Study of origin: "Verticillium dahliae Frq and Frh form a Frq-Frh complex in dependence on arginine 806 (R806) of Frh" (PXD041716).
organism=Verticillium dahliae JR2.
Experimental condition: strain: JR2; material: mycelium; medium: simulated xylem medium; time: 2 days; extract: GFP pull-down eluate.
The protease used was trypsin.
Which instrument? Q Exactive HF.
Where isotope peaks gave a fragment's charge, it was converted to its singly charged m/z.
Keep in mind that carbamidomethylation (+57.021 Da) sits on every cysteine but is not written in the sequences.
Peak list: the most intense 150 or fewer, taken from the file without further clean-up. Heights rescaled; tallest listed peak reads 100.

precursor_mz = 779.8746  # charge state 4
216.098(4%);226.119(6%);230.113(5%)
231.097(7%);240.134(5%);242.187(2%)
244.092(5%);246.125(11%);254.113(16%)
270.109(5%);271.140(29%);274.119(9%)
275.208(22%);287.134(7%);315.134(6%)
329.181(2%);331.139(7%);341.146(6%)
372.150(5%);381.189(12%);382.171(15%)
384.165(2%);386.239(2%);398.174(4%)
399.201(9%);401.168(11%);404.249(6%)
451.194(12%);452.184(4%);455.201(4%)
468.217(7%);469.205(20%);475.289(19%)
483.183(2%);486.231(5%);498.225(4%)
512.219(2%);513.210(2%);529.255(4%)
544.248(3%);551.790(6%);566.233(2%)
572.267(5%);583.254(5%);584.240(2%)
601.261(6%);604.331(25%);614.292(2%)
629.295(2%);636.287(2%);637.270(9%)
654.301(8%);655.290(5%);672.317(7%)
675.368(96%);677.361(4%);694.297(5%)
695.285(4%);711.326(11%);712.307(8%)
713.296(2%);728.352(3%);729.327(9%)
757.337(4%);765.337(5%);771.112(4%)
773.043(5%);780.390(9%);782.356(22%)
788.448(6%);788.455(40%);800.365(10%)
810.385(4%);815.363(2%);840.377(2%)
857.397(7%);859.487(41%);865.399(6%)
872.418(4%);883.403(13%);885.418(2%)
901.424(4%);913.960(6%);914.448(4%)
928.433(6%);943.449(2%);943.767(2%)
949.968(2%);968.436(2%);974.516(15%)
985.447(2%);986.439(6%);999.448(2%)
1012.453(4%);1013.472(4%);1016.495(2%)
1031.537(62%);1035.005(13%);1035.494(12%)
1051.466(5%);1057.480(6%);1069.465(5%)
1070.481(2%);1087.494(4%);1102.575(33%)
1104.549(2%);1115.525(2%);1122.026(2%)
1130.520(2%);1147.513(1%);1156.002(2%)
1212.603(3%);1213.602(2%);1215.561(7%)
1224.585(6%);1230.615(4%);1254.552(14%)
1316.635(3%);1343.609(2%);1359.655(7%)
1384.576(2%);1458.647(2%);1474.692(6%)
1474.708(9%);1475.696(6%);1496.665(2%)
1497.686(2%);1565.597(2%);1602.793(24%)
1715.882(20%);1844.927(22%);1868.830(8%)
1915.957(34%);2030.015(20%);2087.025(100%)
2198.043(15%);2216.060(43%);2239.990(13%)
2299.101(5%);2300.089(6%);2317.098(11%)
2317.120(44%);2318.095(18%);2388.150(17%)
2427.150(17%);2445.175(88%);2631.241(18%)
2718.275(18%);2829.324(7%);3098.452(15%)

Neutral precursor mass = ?
With 1.00728 as the proton mass, (m/z − 1.00728) × 4 = 3115.469 Da.

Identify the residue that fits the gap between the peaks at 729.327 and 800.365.
The gap equals 71.038 and corresponds to alanine (A), which has a residue mass of 71.037.

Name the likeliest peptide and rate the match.
QAAQSWGATEGNAELKDEQAGDAIAEAEKK - 99%

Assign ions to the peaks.
275.21 y2, 404.25 y3, 475.29 y4, 604.33 y5, 675.37 y6, 788.45 y7, 859.49 y8, 974.52 y9, 1031.54 y10, 1102.58 y11, 551.79 y11++, 1230.62 y12, 1474.71 y14, 1602.79 y15, 1715.88 y16, 1844.93 y17, 1915.96 y18, 2030.02 y19, 2087.03 y20, 2216.06 y21, 2317.12 y22, 773.04 y22+++, 2388.15 y23, 2445.18 y24, 2631.24 y25, 2718.28 y26, 271.14 b3, 399.20 b4, 486.23 b5, 672.32 b6, 729.33 b7, 800.37 b8, 901.42 b9, 1087.49 b11, 386.24 y3-H2O, 329.18 y6-H2O++, 913.96 y17-H2O++, 914.45 y17-NH3++, 949.97 y18-NH3++, 1035.01 y20-H2O++, 2198.04 y21-H2O, 2299.10 y22-H2O, 2427.15 y24-H2O, 2829.32 y27-NH3, 254.11 b3-NH3, 381.19 b4-H2O, 382.17 b4-NH3, 468.22 b5-H2O, 469.21 b5-NH3, 654.30 b6-H2O, 655.29 b6-NH3, 711.33 b7-H2O, 712.31 b7-NH3, 782.36 b8-H2O, 883.40 b9-H2O, 1012.45 b10-H2O, 1069.47 b11-H2O, 1254.55 b13-H2O, 1384.58 b14-NH3, 1496.67 b15-H2O, 1868.83 b18-H2O, 999.45 b19-NH3++, 2239.99 b22-H2O, 1156.00 b23-H2O++, 216.10 int(QS), 230.11 int(GAT), 231.10 int(TE), 242.19 int(LK), 244.09 int(AGD), 246.13 int(SW-CO), 274.12 int(SW), 287.13 int(AQS), 331.14 int(SWG), 372.15 int(EGNA), 401.17 int(AEAE), 2300.09 y22-H2O iso1

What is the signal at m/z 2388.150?
Ion y23 is the peak at m/z 2388.150: the last 23 residues (ATEGNAELKDEQAGDAIAEAEKK), charge 1+.